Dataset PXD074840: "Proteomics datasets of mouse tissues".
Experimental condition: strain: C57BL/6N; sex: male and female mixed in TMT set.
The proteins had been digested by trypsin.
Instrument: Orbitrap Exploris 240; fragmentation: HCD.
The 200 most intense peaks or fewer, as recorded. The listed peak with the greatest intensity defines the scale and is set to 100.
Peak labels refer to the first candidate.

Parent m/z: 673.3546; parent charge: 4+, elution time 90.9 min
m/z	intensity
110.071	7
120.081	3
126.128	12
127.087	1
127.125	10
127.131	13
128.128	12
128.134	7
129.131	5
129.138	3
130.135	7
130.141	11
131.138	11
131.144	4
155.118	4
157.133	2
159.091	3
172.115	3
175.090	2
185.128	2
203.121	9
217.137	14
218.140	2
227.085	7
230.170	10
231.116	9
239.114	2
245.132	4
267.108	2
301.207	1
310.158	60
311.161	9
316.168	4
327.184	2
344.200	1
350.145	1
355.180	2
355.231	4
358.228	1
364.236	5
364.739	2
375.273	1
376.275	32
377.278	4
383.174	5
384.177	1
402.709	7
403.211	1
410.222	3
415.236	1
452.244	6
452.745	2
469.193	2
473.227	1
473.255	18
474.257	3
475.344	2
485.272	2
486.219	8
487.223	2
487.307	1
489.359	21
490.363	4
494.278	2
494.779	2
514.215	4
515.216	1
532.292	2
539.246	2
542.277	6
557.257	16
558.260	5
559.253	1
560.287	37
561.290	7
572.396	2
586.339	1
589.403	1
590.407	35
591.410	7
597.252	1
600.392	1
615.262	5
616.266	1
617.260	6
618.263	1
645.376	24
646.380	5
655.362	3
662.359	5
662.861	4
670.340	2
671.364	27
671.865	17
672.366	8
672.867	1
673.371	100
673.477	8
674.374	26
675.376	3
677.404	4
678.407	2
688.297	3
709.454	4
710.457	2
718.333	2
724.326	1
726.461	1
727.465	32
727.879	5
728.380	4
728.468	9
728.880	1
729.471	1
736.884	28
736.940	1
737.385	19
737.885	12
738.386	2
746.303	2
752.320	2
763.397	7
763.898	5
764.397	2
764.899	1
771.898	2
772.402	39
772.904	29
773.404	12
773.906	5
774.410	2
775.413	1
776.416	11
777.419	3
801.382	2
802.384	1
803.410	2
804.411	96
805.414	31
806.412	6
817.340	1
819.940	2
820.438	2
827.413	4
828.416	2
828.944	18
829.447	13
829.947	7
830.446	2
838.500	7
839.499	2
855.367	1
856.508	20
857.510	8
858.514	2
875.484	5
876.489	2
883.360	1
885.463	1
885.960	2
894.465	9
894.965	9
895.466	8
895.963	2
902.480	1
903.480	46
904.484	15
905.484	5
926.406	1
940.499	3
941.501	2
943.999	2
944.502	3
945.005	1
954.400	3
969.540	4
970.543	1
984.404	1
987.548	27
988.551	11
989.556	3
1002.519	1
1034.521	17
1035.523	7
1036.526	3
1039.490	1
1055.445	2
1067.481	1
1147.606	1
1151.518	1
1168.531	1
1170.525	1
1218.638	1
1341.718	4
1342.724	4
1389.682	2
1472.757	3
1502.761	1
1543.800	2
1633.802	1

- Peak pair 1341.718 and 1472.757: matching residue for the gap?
  The peaks are 131.039 apart, matching methionine (M) with residue mass 131.040.

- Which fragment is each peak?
  376.275 is y1, 489.359 is y2, 590.407 is y3, 727.465 is y4, 364.236 is y4^2, 856.508 is y5, 987.548 is y6, 494.278 is y6^2, 1341.718 is y7, 671.364 is y7^2, 1472.757 is y8, 736.884 is y8^2, 1543.800 is y9, 772.402 is y9^2, 828.944 is y10^2, 894.465 is y11^2, 943.999 is y12^2, 301.207 is b1, 358.228 is b2, 473.255 is b3, 560.287 is b4, 804.411 is b6, 903.480 is b7, 1034.521 is b8, 1147.606 is b9, 1218.638 is b10, 572.396 is y3-H2O, 709.454 is y4-H2O, 355.231 is y4-H2O^2, 838.500 is y5-H2O, 969.540 is y6-H2O, 485.272 is y6-H2O^2, 662.359 is y7-H2O^2, 727.879 is y8-H2O^2, 763.397 is y9-H2O^2, 819.940 is y10-H2O^2, 885.960 is y11-NH3^2, 542.277 is b4-H2O, 655.362 is b5-H2O, 885.463 is b7-H2O, 532.292 is a4, 776.416 is a6, 875.484 is a7, 157.133 is IA-CO internal, 185.128 is IA internal, 203.121 is MV-CO internal, 217.137 is LM-CO internal, 231.116 is MV internal, 239.114 is HT internal, 245.132 is LM internal, 267.108 is EH internal, 316.168 is MIA internal, 344.200 is LMV internal, 415.236 is VMIA internal, 486.219 is MK[Biotin] internal, 557.257 is AMK[Biotin] internal, 597.252 is K[Biotin]ME-H2O internal, 615.262 is K[Biotin]ME internal, 617.260 is MK[Biotin]M internal, 670.340 is IAMK[Biotin] internal, 688.297 is AMK[Biotin]M internal, 746.303 is MK[Biotin]ME internal, 752.320 is K[Biotin]MEH internal, 110.071 is imm(H), 230.170 is cleaved tag, 126.128 is tag reporter, 127.125 is tag reporter, 127.131 is tag reporter, 128.128 is tag reporter, 128.134 is tag reporter, 129.131 is tag reporter, 129.138 is tag reporter, 130.135 is tag reporter, 130.141 is tag reporter, 131.138 is tag reporter, 131.144 is tag reporter, 218.140 is LM-CO internal isotope, 364.739 is y4^2 isotope, 377.278 is y1 isotope, 474.257 is b3 isotope, 487.223 is MK[Biotin] internal isotope, 490.363 is y2 isotope, 494.779 is y6^2 isotope, 558.260 is AMK[Biotin] internal isotope, 561.290 is b4 isotope, 591.410 is y3 isotope, 616.266 is K[Biotin]ME internal isotope, 618.263 is MK[Biotin]M internal isotope, 662.861 is y7-H2O^2 isotope, 671.865 is y7^2 isotope, 672.366 is y7^2 2nd isotope, 672.867 is y7^2 3rd isotope, 710.457 is y4-H2O isotope, 728.380 is y8-H2O^2 isotope, 728.468 is y4 isotope, 728.880 is y8-H2O^2 2nd isotope, 729.471 is y4 2nd isotope, 737.385 is y8^2 isotope, 737.885 is y8^2 2nd isotope, 738.386 is y8^2 3rd isotope, 763.898 is y9-H2O^2 isotope, 764.397 is y9-H2O^2 2nd isotope, 764.899 is y9-H2O^2 3rd isotope, 772.904 is y9^2 isotope, 773.404 is y9^2 2nd isotope, 773.906 is y9^2 3rd isotope, 777.419 is a6 isotope, 805.414 is b6 isotope, 806.412 is b6 2nd isotope, 820.438 is y10-H2O^2 isotope, 829.447 is y10^2 isotope, 829.947 is y10^2 2nd isotope, 830.446 is y10^2 3rd isotope, 839.499 is y5-H2O isotope, 857.510 is y5 isotope, 858.514 is y5 2nd isotope, 876.489 is a7 isotope, 894.965 is y11^2 isotope, 895.466 is y11^2 2nd isotope, 895.963 is y11^2 3rd isotope, 904.484 is b7 isotope, 905.484 is b7 2nd isotope, 944.502 is y12^2 isotope, 945.005 is y12^2 2nd isotope, 970.543 is y6-H2O isotope, 988.551 is y6 isotope, 989.556 is y6 2nd isotope, 1035.523 is b8 isotope, 1036.526 is b8 2nd isotope, 1342.724 is y7 isotope

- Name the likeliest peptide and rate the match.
    [TMT6plex]-AGDSLMVMIAMK[Biotin]MEHTIK[TMT6plex] (confidence 0.90)

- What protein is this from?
  Methylcrotonoyl-CoA carboxylase subunit alpha, mitochondrial (Mccc1, Q99MR8), residues 666 to 683.